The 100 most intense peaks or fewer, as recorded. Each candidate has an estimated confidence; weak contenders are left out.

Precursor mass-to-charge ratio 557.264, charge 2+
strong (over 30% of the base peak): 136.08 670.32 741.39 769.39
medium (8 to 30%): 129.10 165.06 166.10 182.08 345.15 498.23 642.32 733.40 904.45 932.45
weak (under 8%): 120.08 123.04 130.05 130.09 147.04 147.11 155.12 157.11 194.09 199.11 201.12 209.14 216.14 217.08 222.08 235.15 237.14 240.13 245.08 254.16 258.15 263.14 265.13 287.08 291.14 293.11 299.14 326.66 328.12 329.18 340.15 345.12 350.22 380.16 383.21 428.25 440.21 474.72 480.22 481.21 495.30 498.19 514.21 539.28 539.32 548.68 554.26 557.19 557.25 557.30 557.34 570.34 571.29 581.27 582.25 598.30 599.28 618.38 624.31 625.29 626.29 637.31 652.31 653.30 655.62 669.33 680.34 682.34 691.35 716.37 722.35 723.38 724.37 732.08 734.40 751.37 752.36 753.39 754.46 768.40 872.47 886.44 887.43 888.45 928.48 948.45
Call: RPEDTAVYY (near certain, 99%)
Bond coverage: 7 of 8; Observed mass: 1112.513 Da; Residues the ladder does not order: R1-P2
Fragment matches:
Y immonium	136.08
a7	741.39
b7	769.39
b6	670.32
a8	904.45
y1	182.08
a6	642.32
b4	498.23
y2	345.15
b8	932.45
b5	599.28
b4-NH3	481.21
b2	254.16
b5-H2O	581.27
b3	383.21
b6-H2O	652.31
int VY-CO	235.15
b2-NH3	237.14
b6-NH3	653.30
b7-NH3	752.36
int VY	263.14
int DT	217.08
a5	571.29
b7-H2O	751.37
int ED	245.08
b4-H2O	480.22
b5-NH3	582.25
b5-H2O^2	291.14
b6-H2O^2	326.66
int PEDTA	514.21

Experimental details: Taxon: Homo sapiens. Conditions of this sample: material: lung tumor tissue; clinical group: non-small cell lung carcinoma; extract: MHC class I immunoprecipitation (W6/32), eluted peptides. No enzymatic digestion preceded the measurement of these peptides. The spectra were recorded on orbitrap.